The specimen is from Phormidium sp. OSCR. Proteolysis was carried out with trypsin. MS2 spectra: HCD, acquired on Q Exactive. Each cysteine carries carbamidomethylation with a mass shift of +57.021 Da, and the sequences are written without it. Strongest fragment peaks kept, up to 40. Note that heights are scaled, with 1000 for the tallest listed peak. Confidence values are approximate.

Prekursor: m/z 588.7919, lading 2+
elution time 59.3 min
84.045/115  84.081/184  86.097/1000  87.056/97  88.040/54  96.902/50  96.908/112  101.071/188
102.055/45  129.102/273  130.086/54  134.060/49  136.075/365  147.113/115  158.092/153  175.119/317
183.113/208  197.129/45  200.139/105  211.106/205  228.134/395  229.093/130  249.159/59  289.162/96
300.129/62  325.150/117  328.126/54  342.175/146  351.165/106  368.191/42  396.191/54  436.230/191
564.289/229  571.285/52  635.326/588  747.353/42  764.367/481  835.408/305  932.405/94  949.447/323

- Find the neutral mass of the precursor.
  1175.569 Da, obtained as 2 × (m/z − 1.00728).

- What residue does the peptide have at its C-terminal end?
  R, that is, arginine.

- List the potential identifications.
  LNNAEAQFNR (confidence 99%)

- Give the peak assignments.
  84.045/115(immonium E-H2O)  84.081/184(?)  86.097/1000(immonium L/I)  87.056/97(immonium N)  88.040/54(?)  96.902/50(?)  96.908/112(?)  101.071/188(immonium Q)
102.055/45(immonium E)  129.102/273(?)  130.086/54(?)  134.060/49(?)  136.075/365(?)  147.113/115(?)  158.092/153(y1-NH3)  175.119/317(y1)
183.113/208(?)  197.129/45(?)  200.139/105(a2)  211.106/205(b2-NH3)  228.134/395(b2)  229.093/130(internal-NN)  249.159/59(?)  289.162/96(y2)
300.129/62(internal-NNA)  325.150/117(b3-NH3)  328.126/54(?)  342.175/146(b3)  351.165/106(?)  368.191/42(?)  396.191/54(b4-NH3)  436.230/191(y3)
564.289/229(y4)  571.285/52(?)  635.326/588(y5)  747.353/42(?)  764.367/481(y6)  835.408/305(y7)  932.405/94(?)  949.447/323(y8)

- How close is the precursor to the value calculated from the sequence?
  By calculation the m/z is 588.7914, which means an error of +0.8 ppm.